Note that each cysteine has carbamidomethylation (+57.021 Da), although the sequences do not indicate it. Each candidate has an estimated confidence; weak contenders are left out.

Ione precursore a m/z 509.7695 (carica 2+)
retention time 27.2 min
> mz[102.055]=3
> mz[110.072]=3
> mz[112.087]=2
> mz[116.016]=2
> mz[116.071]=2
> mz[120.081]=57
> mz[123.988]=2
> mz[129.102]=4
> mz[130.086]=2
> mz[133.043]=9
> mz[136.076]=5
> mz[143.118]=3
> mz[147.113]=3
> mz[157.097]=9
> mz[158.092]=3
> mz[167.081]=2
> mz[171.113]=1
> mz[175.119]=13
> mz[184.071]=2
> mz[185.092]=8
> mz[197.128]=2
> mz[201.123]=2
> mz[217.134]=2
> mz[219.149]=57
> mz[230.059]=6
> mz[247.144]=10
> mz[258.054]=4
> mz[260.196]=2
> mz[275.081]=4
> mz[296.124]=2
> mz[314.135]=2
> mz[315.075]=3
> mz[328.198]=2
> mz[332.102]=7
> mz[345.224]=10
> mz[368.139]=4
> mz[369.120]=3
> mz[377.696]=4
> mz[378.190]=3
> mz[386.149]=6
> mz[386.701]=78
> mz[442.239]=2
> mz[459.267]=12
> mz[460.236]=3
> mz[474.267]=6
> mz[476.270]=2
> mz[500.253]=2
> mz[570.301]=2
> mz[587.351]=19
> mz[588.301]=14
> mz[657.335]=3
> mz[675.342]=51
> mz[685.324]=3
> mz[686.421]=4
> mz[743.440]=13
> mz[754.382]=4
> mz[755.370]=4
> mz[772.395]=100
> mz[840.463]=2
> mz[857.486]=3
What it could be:
- VFPSENGLR (0.99)
Mods: none; Formula: C45H71N13O14; Mass error: +0.1 ppm; Matched intensity: 75%; Bonds covered: 6 of 8; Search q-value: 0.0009; Protein match: Beta-galactosidase (lacZ, P00722); Residues: 931-939; Species: Escherichia coli; Measured neutral mass: 1017.524 Da; Order not shown by the fragments: S4-E5, G7-L8
Annotation: 175.119 y1; 345.224 y3; 459.267 y4; 675.342 y6; 772.395 y7; 386.701 y7²⁺; 460.236 y8²⁺; 247.144 b2; 158.092 y1-NH3; 328.198 y3-NH3; 442.239 y4-NH3; 570.301 y5-H2O; 657.335 y6-H2O; 754.382 y7-H2O; 755.370 y7-NH3; 377.696 y7-H2O²⁺; 378.190 y7-NH3²⁺; 219.149 a2; 143.118 int. GL-CO; 157.097 int. PS-CO; 167.081 int. PS-H2O; 171.113 int. GL; 185.092 int. PS; 296.124 int. PSE-H2O; 314.135 int. PSE; 102.055 imm(E); 112.087 imm(R-NH3); 120.081 imm(F)

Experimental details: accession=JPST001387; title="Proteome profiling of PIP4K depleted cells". Biological source: Homo sapiens. The sample: strain: U2OS; material: cells. Proteolytic enzyme: trypsin. Instrument of acquisition: Q Exactive.